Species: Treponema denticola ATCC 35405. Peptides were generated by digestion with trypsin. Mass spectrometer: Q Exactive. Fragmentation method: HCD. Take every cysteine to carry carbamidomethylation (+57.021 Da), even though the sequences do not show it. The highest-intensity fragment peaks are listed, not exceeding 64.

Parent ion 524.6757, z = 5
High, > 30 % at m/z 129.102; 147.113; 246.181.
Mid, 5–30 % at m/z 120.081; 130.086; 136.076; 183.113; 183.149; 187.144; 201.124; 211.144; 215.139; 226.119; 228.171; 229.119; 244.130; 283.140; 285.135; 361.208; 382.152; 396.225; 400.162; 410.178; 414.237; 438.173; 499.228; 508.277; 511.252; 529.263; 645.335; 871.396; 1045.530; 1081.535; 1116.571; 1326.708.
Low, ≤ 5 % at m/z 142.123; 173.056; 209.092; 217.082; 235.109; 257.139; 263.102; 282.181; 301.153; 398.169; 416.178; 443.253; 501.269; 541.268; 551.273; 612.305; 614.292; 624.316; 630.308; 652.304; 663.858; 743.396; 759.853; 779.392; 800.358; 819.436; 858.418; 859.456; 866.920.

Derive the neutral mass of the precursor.
2618.342 Da, i.e. (m/z − 1.00728) × 5.

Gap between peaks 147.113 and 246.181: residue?
For a gap of 99.068, the match is valine (V), with residue mass 99.068.

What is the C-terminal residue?
That is lysine (K).

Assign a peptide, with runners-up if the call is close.
IDGDKITIDANHPLAGETLHFDVK
Confidence in the match: 98%

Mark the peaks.
129.102 → y1-H2O
246.181 → y2
147.113 → y1
130.086 → y1-NH3
400.162 → int. HFD
645.335 → y5
529.263 → b5
508.277 → y4
201.124 → a2
229.119 → b2
120.081 → immonium F
414.237 → int. GDKI
511.252 → b5-H2O
438.173 → int. DANH
1116.571 → y10
1326.708 → y12
361.208 → y3
228.171 → y2-H2O
1045.530 → y9
499.228 → int. HFDV
416.178 → int. DGDK
282.181 → int. PLA
663.858 → y12++
743.396 → b7
501.269 → a5
443.253 → int. ITID
301.153 → int. GDK